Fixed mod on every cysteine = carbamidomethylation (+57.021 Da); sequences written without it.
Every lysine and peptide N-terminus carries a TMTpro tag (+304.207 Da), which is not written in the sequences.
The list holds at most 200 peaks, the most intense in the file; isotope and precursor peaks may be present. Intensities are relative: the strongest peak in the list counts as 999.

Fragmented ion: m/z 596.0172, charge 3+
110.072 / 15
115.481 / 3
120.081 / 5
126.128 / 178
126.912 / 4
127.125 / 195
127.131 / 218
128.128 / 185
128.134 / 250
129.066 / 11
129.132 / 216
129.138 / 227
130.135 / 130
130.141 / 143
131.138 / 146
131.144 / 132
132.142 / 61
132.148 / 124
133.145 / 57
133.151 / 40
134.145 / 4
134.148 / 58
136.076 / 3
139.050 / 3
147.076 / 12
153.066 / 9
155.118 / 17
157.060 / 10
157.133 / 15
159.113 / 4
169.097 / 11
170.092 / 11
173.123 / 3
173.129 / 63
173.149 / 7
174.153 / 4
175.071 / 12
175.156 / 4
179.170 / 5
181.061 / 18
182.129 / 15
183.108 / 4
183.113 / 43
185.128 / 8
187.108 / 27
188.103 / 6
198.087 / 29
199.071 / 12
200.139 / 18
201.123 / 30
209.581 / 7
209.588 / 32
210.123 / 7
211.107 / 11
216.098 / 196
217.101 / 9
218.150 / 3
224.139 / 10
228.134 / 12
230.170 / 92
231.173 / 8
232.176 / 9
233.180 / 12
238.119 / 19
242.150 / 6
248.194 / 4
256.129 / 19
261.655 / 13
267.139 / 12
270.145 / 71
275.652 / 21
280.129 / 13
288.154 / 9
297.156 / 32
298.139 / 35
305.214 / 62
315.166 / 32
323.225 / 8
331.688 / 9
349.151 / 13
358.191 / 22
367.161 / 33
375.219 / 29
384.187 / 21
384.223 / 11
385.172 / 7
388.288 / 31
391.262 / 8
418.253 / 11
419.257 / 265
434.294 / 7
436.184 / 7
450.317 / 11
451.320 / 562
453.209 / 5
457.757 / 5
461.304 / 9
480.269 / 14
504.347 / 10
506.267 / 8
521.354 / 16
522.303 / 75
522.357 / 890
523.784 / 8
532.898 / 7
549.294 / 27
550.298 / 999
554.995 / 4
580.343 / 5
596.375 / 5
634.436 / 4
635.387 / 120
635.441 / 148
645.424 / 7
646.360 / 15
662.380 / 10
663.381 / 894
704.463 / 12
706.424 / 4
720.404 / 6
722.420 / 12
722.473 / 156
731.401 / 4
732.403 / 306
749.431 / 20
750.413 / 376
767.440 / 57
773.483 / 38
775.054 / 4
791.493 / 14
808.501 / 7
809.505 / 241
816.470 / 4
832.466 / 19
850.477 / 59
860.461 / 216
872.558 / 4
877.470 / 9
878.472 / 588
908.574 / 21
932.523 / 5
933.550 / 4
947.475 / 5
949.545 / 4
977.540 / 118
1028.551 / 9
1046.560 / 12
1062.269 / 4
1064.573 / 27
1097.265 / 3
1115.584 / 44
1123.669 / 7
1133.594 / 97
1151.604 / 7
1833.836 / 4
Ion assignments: 451.32 (y1), 522.36 (y2), 635.44 (y3), 722.47 (y4), 809.51 (y5), 908.57 (y6), 1123.67 (y8), 419.26 (b1), 550.30 (b2), 663.38 (b3), 750.41 (b4), 878.47 (b5), 977.54 (b6), 1064.57 (b7), 1151.60 (b8), 434.29 (y1-NH3), 504.35 (y2-H2O), 704.46 (y4-H2O), 791.49 (y5-H2O), 646.36 (b3-NH3), 732.40 (b4-H2O), 860.46 (b5-H2O), 1046.56 (b7-H2O), 1133.59 (b8-H2O), 391.26 (a1), 522.30 (a2), 635.39 (a3), 722.42 (a4), 850.48 (a5), 949.55 (a6), 147.08 (internal SS-CO), 157.06 (internal SS-H2O), 157.13 (internal LA-CO), 159.11 (internal VS-CO), 169.10 (internal VS-H2O), 173.13 (internal IS-CO), 175.07 (internal SS), 183.11 (internal IS-H2O), 185.13 (internal LA), 187.11 (internal VS), 188.10 (internal SQ-CO), 198.09 (internal SQ-H2O), 200.14 (internal QV-CO), 201.12 (internal IS), 216.10 (internal SQ), 228.13 (internal QV), 270.15 (internal SSL-H2O), 288.15 (internal SSL), 297.16 (internal SQV-H2O), 315.17 (internal SQV), 305.21 (cleaved tag), 126.13 (tag reporter), 127.13 (tag reporter), 127.13 (tag reporter), 128.13 (tag reporter), 128.13 (tag reporter), 129.13 (tag reporter), 129.14 (tag reporter), 130.14 (tag reporter), 130.14 (tag reporter), 131.14 (tag reporter), 131.14 (tag reporter), 132.14 (tag reporter), 132.15 (tag reporter), 133.15 (tag reporter), 133.15 (tag reporter), 134.15 (tag reporter), 134.15 (tag reporter), 217.10 (internal SQ isotope)
Top hit: NMISQVSSLAK - near certain, 99%
Modified residues: only the fixed ones | Formula: C65[13C]14H138N16[15N]4O23S | Error: -1.0 ppm | Backbone bonds with an ion: 10 of 10 | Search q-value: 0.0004 | Source protein: Titin (TTN, A0A9F5I8Y1) | Residues: 32106-32116

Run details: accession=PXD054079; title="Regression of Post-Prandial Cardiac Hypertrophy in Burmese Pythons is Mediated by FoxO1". The sample is from Python bivittatus. Digestion protease: trypsin. Instrument | Q Exactive HF-X. These are deconvoluted peaks, so an ion of higher charge, the precursor included, can appear at its 1+ m/z.